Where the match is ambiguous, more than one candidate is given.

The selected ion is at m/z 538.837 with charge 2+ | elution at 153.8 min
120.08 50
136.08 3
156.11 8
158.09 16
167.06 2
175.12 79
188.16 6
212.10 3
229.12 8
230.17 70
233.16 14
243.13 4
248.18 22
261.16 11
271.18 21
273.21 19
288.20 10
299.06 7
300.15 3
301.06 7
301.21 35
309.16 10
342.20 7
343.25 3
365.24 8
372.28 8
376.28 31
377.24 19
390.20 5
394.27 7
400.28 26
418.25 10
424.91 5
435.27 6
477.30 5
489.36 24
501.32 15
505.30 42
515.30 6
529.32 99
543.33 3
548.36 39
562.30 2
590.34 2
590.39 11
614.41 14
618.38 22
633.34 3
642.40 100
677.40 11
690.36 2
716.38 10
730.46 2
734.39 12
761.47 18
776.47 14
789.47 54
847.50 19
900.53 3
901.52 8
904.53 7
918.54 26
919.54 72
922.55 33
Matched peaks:
y1+ +R 175.12
y2+ +I 288.20
y3+ +F 435.27
y4+ +L 548.36
y5+ +E 677.40
y6+ +V 776.47
b1+ +(+229.16)-A 301.21
b2+ +V 400.28
b3+ +E 529.32
b4+ +L 642.40
b5+ +F 789.47
y1-NH3+ 158.09
y2-NH3+ 271.18
y3-NH3+ 418.25
a1+ 273.21
a2+ 372.28
a3+ 501.32
a4+ 614.41
a5+ 761.47
VE internal 229.12
LF-CO internal 233.16
EL internal 243.13
LF internal 261.16
VEL internal 342.20
ELF internal 390.20
Imm-F 120.08
tag ion 230.17
First choice: (+229.16)-AVELFIR
Assignment confidence: high
Elemental formula: C48[13C]4H86N11[15N]O12 | Intensity explained: 62% | Backbone bonds with an ion: 6 of 6 | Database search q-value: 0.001 | Order taken from the database: none

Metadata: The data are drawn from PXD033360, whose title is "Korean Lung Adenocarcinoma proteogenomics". Sample origin: Homo sapiens. Sample conditions: material: lung tissue; clinical group: never-smoker lung adenocarcinoma without EGFR or ALK alteration; extract: tryptic peptides, high-pH reversed-phase fraction, global proteome; fraction: 14. Proteolytic enzyme: trypsin. Mass spectrometer: Q Exactive. Fragmentation method: HCD.